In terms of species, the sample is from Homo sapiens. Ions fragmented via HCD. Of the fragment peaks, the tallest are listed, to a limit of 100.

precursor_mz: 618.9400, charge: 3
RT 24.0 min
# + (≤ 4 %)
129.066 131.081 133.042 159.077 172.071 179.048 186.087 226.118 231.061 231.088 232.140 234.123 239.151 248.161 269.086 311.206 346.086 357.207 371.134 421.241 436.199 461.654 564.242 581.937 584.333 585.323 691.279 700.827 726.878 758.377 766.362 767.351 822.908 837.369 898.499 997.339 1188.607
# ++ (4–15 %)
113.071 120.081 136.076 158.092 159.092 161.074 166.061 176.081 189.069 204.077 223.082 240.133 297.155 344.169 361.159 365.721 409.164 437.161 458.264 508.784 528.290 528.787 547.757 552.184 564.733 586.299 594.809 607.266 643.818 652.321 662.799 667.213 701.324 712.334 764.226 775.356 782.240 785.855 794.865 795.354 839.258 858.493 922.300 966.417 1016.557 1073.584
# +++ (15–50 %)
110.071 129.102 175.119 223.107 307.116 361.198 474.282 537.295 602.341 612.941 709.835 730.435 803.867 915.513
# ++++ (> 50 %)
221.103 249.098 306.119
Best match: (pyro)-QHGMDDDGTGQKQIWR
Match confidence: 0.90
Not ruled out: -
PTMs: cyclisation to pyroglutamate on the N-terminus
Elemental formula: C77H115N25O27S
Precursor error: -7.2 ppm
Intensity explained: 76%
Bonds covered: 15 of 15
Organism: Homo sapiens
Neutral mass: 1853.798 Da
Explained peaks:
110.071  immonium H
131.081  internal-GT-CO
158.092  y1-NH3
159.077  internal-GT
159.092  immonium W
161.074  internal-GM-CO
175.119  y1
186.087  internal-GQ
189.069  internal-GM
221.103  a2
231.061  internal-DD
231.088  b2-H2O
249.098  b2
306.119  b3
344.169  y2-NH3
346.086  internal-DDD
357.207  y5-NH3(2+)
361.198  y2
365.721  y5(2+)
409.164  a4
421.241  y6-NH3(2+)
437.161  b4
458.264  y7(2+)
461.654  b9-H2O(2+)
474.282  y3
508.784  y8(2+)
528.290  y9-H2O(2+)
528.787  y9-NH3(2+)
537.295  y9(2+)
552.184  b5
581.937  y15(3+)
584.333  y4-H2O
586.299  y10-NH3(2+)
594.809  y10(2+)
602.341  y4
612.941  precursor-H2O(3+)
652.321  y11(2+)
667.213  b6
691.279  b13(2+)
700.827  y12-H2O(2+)
701.324  y12-NH3(2+)
709.835  y12(2+)
730.435  y5
764.226  b7-H2O
775.356  y13(2+)
782.240  b7
794.865  y14-H2O(2+)
795.354  y14-NH3(2+)
803.867  y14(2+)
839.258  b8
858.493  y6
915.513  y7
922.300  b9-H2O
997.339  b10
1016.557  y8
1073.584  y9
1188.607  y10